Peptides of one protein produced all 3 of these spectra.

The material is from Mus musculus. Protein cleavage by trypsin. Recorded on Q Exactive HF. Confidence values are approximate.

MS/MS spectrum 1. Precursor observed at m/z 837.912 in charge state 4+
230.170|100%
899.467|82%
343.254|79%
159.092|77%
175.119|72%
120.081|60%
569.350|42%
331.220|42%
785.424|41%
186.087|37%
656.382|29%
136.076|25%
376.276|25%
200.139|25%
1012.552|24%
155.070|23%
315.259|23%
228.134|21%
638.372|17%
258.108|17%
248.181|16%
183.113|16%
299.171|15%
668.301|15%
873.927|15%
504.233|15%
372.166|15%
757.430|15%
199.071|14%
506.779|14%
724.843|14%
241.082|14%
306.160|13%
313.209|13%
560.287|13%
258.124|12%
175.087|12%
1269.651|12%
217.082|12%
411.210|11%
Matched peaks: imm F = 120.081, imm W = 159.092, y1 = 175.119, int AN = 186.087, int ES-H2O = 199.071, int NL-CO = 200.139, int ES = 217.082, int NL = 228.134, cleaved tag = 230.170, int QE = 258.108, int WA = 258.124, int ANL = 299.171, y2-H2O = 313.209, a1 = 315.259, y2 = 331.220, b1 = 343.254, int WAN = 372.166, y8^2+ = 504.233, b3 = 569.350, b4-H2O = 638.372, b4 = 656.382, y12^2+ = 668.301, y13^2+ = 724.843, a5 = 757.430, b5 = 785.424, y16^2+ = 873.927, b6 = 899.467, b7 = 1012.552, b9 = 1269.651
Best hit: (+229.16)-LPESENLQEFWANLIGGVDMVTDDDRR
Assignment confidence: 0.99
Not ruled out: -

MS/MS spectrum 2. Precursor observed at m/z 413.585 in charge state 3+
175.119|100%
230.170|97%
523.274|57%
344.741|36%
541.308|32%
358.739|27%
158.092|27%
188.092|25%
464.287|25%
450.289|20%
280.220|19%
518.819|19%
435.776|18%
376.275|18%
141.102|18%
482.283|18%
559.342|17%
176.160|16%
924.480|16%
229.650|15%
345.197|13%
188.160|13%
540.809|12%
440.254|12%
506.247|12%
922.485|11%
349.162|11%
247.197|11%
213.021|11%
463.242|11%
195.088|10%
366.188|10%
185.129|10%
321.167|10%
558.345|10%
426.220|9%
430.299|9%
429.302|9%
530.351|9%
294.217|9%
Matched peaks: y1-NH3 = 158.092, y1 = 175.119, cleaved tag = 230.170, b1^2+ = 294.217, int PGGH = 349.162, b2^2+ = 358.739, y4 = 426.220, b4^2+ = 435.776, b5^2+ = 464.287, y5-NH3 = 506.247, y5 = 523.274
Best hit: (+229.16)-K(+229.16)EPGGHR
Assignment confidence: 0.99
Not ruled out: -

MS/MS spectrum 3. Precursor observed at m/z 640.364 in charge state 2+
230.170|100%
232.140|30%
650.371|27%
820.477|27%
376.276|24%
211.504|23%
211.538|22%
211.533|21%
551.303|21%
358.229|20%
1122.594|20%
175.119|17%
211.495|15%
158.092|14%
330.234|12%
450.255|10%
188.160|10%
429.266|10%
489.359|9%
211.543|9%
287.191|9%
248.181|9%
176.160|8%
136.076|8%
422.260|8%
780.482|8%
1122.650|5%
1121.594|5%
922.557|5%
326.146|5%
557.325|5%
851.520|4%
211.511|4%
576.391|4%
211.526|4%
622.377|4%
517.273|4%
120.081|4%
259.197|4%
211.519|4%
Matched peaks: imm Y = 136.076, y1-NH3 = 158.092, y1 = 175.119, cleaved tag = 230.170, y2 = 232.140, a1 = 259.197, b1 = 287.191, a2 = 422.260, b2 = 450.255, y5 = 517.273, b3 = 551.303, a4 = 622.377, b4 = 650.371, b6 = 820.477
Best hit: (+229.16)-GYTVLGVEGR
Assignment confidence: 0.99
Not ruled out: -
Probably mixed in: (+229.16)-QAAGFSLK(+229.16) (2+), giving y1 = 376.276, b2 = 429.266, y2 = 489.359, b4 = 557.325, y3 = 576.391, y5 = 780.482, y6 = 851.520, y7 = 922.557

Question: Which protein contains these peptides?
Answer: Fatty acid synthase (Fasn, P19096).